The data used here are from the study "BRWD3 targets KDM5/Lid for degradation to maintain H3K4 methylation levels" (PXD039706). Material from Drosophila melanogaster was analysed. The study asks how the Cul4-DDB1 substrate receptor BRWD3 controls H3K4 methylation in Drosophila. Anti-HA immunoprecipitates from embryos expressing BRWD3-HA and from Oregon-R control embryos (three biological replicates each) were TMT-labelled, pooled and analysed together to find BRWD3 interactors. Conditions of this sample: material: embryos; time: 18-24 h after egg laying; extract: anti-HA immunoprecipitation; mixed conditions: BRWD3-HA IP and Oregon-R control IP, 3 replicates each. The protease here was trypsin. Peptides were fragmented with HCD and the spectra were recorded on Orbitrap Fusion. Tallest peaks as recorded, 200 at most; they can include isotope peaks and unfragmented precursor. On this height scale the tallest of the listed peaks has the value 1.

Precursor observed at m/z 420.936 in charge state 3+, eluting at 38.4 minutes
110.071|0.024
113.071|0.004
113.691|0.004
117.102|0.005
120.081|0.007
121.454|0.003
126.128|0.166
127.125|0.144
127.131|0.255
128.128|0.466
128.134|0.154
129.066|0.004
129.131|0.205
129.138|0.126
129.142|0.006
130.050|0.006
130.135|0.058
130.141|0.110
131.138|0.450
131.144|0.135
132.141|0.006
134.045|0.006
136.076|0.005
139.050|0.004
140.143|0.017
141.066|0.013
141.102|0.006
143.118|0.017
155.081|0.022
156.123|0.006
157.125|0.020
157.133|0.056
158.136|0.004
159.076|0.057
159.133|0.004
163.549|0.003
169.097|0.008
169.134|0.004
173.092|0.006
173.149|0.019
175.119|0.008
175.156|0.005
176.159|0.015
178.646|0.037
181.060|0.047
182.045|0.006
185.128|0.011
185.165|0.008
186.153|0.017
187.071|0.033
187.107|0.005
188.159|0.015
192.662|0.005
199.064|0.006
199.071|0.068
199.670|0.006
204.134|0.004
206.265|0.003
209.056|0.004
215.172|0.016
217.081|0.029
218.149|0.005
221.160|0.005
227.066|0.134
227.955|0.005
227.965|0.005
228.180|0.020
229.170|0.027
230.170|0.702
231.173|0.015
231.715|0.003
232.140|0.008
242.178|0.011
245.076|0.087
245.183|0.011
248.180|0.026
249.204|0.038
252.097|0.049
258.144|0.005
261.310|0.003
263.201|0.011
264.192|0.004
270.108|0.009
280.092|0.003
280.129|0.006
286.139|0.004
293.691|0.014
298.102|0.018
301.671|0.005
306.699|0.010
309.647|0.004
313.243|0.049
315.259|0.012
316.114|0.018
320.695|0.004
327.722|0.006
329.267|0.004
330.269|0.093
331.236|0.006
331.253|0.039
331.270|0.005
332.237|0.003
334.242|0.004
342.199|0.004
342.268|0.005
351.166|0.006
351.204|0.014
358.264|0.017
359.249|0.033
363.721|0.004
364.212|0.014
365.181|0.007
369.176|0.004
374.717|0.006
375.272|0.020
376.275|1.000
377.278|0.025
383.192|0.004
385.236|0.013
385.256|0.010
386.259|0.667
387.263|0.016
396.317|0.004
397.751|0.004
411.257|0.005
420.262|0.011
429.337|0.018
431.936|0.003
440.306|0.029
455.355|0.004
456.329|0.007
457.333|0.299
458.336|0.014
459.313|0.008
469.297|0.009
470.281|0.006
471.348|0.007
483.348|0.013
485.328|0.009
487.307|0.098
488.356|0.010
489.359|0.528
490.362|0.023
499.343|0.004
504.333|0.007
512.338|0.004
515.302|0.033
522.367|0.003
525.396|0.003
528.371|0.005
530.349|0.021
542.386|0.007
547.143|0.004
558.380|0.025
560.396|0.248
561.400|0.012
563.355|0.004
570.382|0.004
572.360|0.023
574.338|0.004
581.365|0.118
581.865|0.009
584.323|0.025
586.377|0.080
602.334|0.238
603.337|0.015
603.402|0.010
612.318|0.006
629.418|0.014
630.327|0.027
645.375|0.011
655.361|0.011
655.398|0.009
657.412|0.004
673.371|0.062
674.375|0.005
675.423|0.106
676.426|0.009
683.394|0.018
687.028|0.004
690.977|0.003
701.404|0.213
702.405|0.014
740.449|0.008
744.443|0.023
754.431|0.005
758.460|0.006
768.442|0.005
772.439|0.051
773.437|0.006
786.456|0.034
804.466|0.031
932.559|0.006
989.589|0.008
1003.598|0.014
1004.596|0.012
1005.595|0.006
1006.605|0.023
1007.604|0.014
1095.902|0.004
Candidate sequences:
  VK(tmt)EDALK(tmt): 99%
Intensity explained: 77%
Measured neutral mass: 1259.786 Da
Assigned peaks:
- 376.275: y1
- 489.359: y2
- 245.183: y2^2
- 560.396: y3
- 675.423: y4
- 804.466: y5
- 581.365: y6^2
- 457.333: b2
- 229.170: b2^2
- 586.377: b3
- 293.691: b3^2
- 701.404: b4
- 351.204: b4^2
- 772.439: b5
- 358.264: y1-H2O
- 359.249: y1-NH3
- 471.348: y2-H2O
- 542.386: y3-H2O
- 657.412: y4-H2O
- 786.456: y5-H2O
- 572.360: y6-H2O^2
- 440.306: b2-NH3
- 683.394: b4-H2O
- 342.199: b4-H2O^2
- 754.431: b5-H2O
- 429.337: a2
- 558.380: a3
- 744.443: a5
- 157.133: internal-AL-CO
- 159.076: internal-DA-CO
- 185.128: internal-AL
- 187.071: internal-DA
- 217.081: internal-ED-CO
- 227.066: internal-ED-H2O
- 245.076: internal-ED
- 298.102: internal-EDA-H2O
- 316.114: internal-EDA
- 459.313: internal-K(tmt)E-CO
- 469.297: internal-K(tmt)E-H2O
- 487.307: internal-K(tmt)E
- 584.323: internal-K(tmt)ED-H2O
- 602.334: internal-K(tmt)ED
- 673.371: internal-K(tmt)EDA
- 230.170: intact tag
- 126.128: reporter
- 127.125: reporter
- 127.131: reporter
- 128.128: reporter
- 128.134: reporter
- 129.131: reporter
- 129.138: reporter
- 129.142: reporter
- 130.135: reporter
- 130.141: reporter
- 131.138: reporter
- 131.144: reporter
- 132.141: reporter 13C
- 158.136: internal-AL-CO 13C
- 231.173: intact tag 13C
- 377.278: y1 13C
- 458.336: b2 13C
- 490.362: y2 13C
- 561.400: y3 13C
- 581.865: y6^2 13C
- 603.337: internal-K(tmt)ED 13C
- 674.375: internal-K(tmt)EDA 13C
- 676.426: y4 13C
- 702.405: b4 13C
- 773.437: b5 13C